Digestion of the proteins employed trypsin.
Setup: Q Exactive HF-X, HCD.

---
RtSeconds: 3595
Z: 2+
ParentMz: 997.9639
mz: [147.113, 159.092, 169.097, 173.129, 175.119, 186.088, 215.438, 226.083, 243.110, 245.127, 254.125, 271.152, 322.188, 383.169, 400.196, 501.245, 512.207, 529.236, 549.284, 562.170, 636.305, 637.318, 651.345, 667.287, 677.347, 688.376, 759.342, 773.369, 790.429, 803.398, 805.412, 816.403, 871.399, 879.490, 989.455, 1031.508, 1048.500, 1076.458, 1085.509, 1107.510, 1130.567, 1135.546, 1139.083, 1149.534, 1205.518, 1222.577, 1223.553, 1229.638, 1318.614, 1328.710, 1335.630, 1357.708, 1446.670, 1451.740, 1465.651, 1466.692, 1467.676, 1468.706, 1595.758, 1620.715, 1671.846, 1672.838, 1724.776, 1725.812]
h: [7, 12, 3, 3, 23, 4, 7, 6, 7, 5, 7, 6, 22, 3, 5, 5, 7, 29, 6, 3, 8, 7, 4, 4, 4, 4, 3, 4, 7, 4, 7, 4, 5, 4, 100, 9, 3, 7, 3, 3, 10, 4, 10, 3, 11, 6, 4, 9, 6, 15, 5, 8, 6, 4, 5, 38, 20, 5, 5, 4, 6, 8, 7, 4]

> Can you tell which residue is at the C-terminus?
Arginine, R.

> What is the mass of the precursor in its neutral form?
A neutral mass of 1993.913 Da follows from (m/z − 1.00728) × 2.

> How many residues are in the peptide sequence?
It has 17 residues.

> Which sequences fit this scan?
1. NREEPFSSEEIQACLSR | 99%

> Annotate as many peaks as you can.
175.119: y1, 245.127: y2-NH3, 254.125: b2-NH3, 271.152: b2, 383.169: b3-NH3, 400.196: b3, 501.245: a4, 512.207: b4-NH3, 529.236: b4, 549.284: y5, 677.347: y6, 759.342: b13^2+, 773.369: b6, 790.429: y7, 989.455: parent-NH3^2+, 1048.500: y9, 1076.458: b9, 1135.546: y10, 1205.518: b10, 1222.577: y11, 1318.614: b11, 1446.670: b12, 1466.692: y13, 1595.758: y14, 1620.715: b14, 1724.776: y15

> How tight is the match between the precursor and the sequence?
We calculate m/z 997.9655, so the error is -1.6 ppm.

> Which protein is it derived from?
DNA replication licensing factor MCM3 (Mcm3, P25206), residues 779 to 795.